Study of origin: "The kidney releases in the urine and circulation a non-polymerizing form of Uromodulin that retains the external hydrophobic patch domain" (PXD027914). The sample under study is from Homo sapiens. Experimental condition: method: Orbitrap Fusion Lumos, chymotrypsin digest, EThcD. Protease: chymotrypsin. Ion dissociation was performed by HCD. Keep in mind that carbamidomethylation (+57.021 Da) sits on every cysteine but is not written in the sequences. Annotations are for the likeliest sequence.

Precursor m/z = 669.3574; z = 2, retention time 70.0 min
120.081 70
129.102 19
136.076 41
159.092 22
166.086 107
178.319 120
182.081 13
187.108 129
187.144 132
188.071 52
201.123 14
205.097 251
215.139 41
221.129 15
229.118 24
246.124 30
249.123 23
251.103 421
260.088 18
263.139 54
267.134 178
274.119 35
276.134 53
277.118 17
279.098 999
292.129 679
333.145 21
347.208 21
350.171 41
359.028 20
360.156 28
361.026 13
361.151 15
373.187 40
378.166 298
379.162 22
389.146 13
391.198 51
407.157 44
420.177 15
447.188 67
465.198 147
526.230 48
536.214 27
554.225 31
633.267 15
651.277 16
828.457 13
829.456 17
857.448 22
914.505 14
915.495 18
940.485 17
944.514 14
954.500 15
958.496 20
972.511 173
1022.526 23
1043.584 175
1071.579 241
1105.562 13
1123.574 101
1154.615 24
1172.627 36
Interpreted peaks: {"166.086": "y1 +F", "267.134": "y2 +T", "1022.526": "y10", "1123.574": "y11 +T", "215.139": "b2 +TL", "828.457": "b8", "915.495": "b9 +S", "972.511": "b10 +G", "1071.579": "b11 +V", "1172.627": "b12 +T", "249.123": "y2-H2O", "1105.562": "y11-H2O", "954.500": "b10-H2O", "1154.615": "b12-H2O", "187.144": "a2", "944.514": "a10", "1043.584": "a11", "120.081": "imm(F)"}
Proposed peptides: {"TLTGLRDASGVTF": "99%"}
Modified residues: none
Formula: C58H96N16O20
Monoisotopic mass: 1336.6987 Da
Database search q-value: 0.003
Protein: Immunoglobulin heavy constant alpha 1 (IGHA1, P01876)
Residues: 148-160
Protein's organism: Homo sapiens
Termini: one end was not made by the enzyme